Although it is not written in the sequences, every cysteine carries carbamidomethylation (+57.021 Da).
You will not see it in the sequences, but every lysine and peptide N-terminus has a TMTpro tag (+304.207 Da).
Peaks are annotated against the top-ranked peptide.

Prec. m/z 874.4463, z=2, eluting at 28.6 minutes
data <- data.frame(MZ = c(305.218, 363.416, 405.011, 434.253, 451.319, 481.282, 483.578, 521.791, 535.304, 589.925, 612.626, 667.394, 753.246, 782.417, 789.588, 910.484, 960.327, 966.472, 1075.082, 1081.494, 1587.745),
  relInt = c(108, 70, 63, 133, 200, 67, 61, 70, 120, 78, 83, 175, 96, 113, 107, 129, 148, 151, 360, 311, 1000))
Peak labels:
451.319	y1 +K
667.394	y3 +SE
782.417	y4 +D
910.484	y5 +Q
434.253	b1 +E
535.304	b2 +T
966.472	b6
1081.494	b7 +D
Peptide matches:
#1 ETSESQDSEK (0.99)
Elemental formula: C59[13C]14H120N14[15N]4O30; Precursor mass error: +0.7 ppm; Share of listed intensity explained: 37%; Cleavages seen: 6 of 9; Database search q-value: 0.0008; Protein match: Small ribosomal subunit protein mS31 (MRPS31, Q92665); Protein positions: 83-92; Observed mass: 1746.878 Da

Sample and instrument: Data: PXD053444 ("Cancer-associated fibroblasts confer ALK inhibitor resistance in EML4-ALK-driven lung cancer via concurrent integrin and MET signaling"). The sample was taken from Homo sapiens. Experimental condition: run type: fraction series; extract: whole proteome (no phospho-enrichment); tmt channels: vehicle (DMSO) or ALK inhibitor (AL1), monoculture or coculture with fibroblasts, 4 replicates each; fraction: 19. Digest: trypsin. Instrument = Q Exactive.